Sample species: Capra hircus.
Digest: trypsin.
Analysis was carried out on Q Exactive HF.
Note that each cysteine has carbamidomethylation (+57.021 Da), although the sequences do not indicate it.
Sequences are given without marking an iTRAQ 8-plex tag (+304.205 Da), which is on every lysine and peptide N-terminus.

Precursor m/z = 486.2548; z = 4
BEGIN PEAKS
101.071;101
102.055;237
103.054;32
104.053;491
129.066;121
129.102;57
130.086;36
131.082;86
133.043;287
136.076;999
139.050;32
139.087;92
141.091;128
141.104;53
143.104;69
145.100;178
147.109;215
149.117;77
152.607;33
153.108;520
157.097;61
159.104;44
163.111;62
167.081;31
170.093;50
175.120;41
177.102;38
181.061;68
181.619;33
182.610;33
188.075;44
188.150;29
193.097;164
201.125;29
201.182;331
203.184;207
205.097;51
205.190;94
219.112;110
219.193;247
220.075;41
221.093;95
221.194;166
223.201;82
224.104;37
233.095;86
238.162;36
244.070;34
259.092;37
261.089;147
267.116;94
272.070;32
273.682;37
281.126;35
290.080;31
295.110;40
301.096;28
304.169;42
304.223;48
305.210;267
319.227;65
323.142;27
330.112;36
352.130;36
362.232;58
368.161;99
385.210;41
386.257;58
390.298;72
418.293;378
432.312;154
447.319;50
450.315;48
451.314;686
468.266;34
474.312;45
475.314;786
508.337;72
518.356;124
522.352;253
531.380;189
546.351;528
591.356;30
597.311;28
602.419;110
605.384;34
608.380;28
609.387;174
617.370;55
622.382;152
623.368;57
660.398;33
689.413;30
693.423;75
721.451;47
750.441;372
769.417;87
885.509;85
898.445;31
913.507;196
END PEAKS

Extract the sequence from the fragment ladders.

The neutral mass is 1940.990 Da for the 4+ precursor at m/z 486.2548.

Series: y; read from: C-terminus; start: water plus a proton (19.018):
y1 451.314: +432.296 = K(+304.21)
y2 522.352: +71.038 = A
y3 609.387: +87.035 = S
y4 769.417: +160.030 = C(+57.02)
y5 898.445: +129.028 = E
From the final y ion to the full peptide (MH+): 1043.55 = an unresolved gap

b ions: N-terminus first, starting mass one proton (1.007):
b1 418.293: +417.286 = L/I with the terminal +304.21
b2 475.314: +57.021 = G
b3 546.351: +71.037 = A
b4 693.423: +147.072 = F
b5 750.441: +57.018 = G
b6 913.507: +163.066 = Y

The complement of y 898.445 lies 131.05 from b 913.507: M

Matched peptide: IGAFGYMECSAK. Calculated mass: 1940.995 Da. The steps do not tell L from I, so the letters chosen there are not shown by the ladders.

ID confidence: high
Peaks accounted for: y1+ 451.314 | y2+ 522.352 | y3+ 609.387 | y4+ 769.417 | y4++ 385.210 | y5+ 898.445 | b1+ 418.293 | b2+ 475.314 | b3+ 546.351 | b4+ 693.423 | b5+ 750.441 | b6+ 913.507 | a1+ 390.298 | a2+ 447.319 | a3+ 518.356 | a6+ 885.509 | int GA-CO 101.071 | int GA 129.066 | int FG-CO 177.102 | int GY-CO 193.097 | int FG 205.097 | int AF 219.112 | int GY 221.093 | int ME-CO 233.095 | int ME 261.089 | int YM-CO 267.116 | int EC-H2O 272.070 | int EC 290.080 | int YM 295.110 | int GYM 352.130 | int FGY 368.161 | imm(E) 102.055 | imm(M) 104.053 | imm(C(cam)) 133.043 | imm(Y) 136.076 | cleaved tag 305.210